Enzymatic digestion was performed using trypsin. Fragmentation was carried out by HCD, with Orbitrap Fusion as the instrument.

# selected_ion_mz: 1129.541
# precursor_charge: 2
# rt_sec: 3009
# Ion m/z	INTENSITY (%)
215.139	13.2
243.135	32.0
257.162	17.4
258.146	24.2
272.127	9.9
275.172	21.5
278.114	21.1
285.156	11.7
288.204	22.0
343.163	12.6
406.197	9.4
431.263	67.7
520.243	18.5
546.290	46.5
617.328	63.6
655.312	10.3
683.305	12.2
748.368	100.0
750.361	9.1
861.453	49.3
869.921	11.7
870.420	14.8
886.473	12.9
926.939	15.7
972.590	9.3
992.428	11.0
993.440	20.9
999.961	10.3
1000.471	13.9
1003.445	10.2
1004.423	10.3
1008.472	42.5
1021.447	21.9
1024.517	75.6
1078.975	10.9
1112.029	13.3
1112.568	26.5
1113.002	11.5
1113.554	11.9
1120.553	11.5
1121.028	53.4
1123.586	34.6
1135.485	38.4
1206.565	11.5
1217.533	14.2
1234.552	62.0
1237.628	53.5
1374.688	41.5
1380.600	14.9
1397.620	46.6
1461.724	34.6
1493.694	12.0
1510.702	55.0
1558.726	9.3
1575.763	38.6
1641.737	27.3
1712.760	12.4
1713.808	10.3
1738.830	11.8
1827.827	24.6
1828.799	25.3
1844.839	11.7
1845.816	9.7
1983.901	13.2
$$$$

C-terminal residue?
K = lysine.

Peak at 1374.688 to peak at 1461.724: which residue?
The difference is 87.036, which corresponds to serine (S), residue mass 87.032.

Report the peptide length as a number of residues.
Its length is 18 residues.

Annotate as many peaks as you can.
{"a2": 215.139, "b2": 243.135, "y2-18": 257.162, "y2-17": 258.146, "internal DK[Formyl]": 272.127, "y2": 275.172, "internal YN": 278.114, "internal K[Formyl]Q": 285.156, "internal ADK[Formyl]": 343.163, "b3": 406.197, "y3": 431.263, "b4": 520.243, "y4": 546.290, "y5": 617.328, "a5": 655.312, "b5": 683.305, "y6": 748.368, "y7": 861.453, "y14^2": 869.921, "y14^2 13C": 870.420, "y15^2": 926.939, "a8": 993.440, "y16-17^2": 999.961, "y16-17^2 13C": 1000.471, "b8-17": 1004.423, "y16^2": 1008.472, "b8": 1021.447, "y8": 1024.517, "precursor-17^2": 1121.028, "y9": 1123.586, "b9": 1135.485, "a10": 1206.565, "b10-17": 1217.533, "b10": 1234.552, "y10": 1237.628, "y11": 1374.688, "b11-17": 1380.600, "b11": 1397.620, "y12": 1461.724, "b12": 1510.702, "y13-17": 1558.726, "y13": 1575.763, "b13": 1641.737, "y14": 1738.830, "b16": 1983.901}

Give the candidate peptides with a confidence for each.
1. LEYNYNSHNVYIMADK[Formyl]QK, 90%

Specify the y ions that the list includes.
y2, y3, y4, y5, y6, y7, y8, y9, y10, y11, y12, y13, y14, y15 and y16.

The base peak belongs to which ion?
The peak at m/z 748.368 belongs to y6, i.e. the last 6 residues (MADKQK), charge 1+.

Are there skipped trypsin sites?
No, none.